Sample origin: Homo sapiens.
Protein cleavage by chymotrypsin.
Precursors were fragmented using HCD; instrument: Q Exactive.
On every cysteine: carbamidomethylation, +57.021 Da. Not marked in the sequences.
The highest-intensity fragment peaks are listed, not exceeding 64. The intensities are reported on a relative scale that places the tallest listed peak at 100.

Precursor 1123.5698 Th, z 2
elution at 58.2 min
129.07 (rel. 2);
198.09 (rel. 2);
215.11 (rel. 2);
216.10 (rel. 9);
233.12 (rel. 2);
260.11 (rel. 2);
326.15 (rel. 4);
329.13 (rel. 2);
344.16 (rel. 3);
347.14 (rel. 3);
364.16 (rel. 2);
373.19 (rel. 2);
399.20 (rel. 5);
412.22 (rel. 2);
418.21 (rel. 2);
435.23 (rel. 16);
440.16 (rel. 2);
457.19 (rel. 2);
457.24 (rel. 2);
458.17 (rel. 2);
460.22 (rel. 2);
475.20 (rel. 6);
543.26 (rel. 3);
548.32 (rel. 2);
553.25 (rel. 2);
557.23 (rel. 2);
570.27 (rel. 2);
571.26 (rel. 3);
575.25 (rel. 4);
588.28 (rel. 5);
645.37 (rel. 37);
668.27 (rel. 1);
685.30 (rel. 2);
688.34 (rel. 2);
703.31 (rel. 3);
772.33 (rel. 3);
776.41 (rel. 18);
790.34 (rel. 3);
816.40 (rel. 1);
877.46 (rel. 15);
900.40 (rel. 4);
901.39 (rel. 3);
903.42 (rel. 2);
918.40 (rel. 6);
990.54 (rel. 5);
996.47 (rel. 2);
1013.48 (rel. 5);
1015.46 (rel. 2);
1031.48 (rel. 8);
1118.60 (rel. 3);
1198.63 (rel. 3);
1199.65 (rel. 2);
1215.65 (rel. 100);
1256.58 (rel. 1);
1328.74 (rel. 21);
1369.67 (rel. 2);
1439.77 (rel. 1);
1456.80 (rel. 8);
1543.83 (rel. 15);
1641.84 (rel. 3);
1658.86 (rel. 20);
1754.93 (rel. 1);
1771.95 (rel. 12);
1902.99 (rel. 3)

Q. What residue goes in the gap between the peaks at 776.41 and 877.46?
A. With a residue mass of 101.05, threonine (T) matches the gap of 101.05.

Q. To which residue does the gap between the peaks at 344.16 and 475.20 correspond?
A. For a gap of 131.04, the match is methionine (M), with residue mass 131.04.

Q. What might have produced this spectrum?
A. {"GASQMLDSQLPQLTMPLPRY": 0.99}

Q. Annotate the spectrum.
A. 435.23 y3, 548.32 y4, 645.37 y5, 776.41 y6, 877.46 y7, 990.54 y8, 1118.60 y9, 1215.65 y10, 1328.74 y11, 1456.80 y12, 1543.83 y13, 1658.86 y14, 1771.95 y15, 1902.99 y16, 129.07 b2, 216.10 b3, 344.16 b4, 475.20 b5, 588.28 b6, 703.31 b7, 790.34 b8, 918.40 b9, 1031.48 b10, 1256.58 b12, 1369.67 b13, 418.21 y3-NH3, 1198.63 y10-NH3, 1439.77 y12-NH3, 1641.84 y14-NH3, 198.09 b3-H2O, 326.15 b4-H2O, 457.19 b5-H2O, 458.17 b5-NH3, 570.27 b6-H2O, 685.30 b7-H2O, 772.33 b8-H2O, 1013.48 b10-H2O, 260.11 int QM, 329.13 int SQM-H2O, 347.14 int SQM, 373.19 int QML, 460.22 int SQML

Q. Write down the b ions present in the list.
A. b2, b3, b4, b5, b6, b7, b8, b9, b10, b12 and b13.

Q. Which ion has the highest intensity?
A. The peak at m/z 1215.65 comes from y10, that is, the last 10 residues (PQLTMPLPRY), charge 1+.

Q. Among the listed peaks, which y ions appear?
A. y3, y4, y5, y6, y7, y8, y9, y10, y11, y12, y13, y14, y15 and y16.

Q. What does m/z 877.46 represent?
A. At m/z 877.46: y7, corresponding to the last 7 residues (TMPLPRY), charge 1+.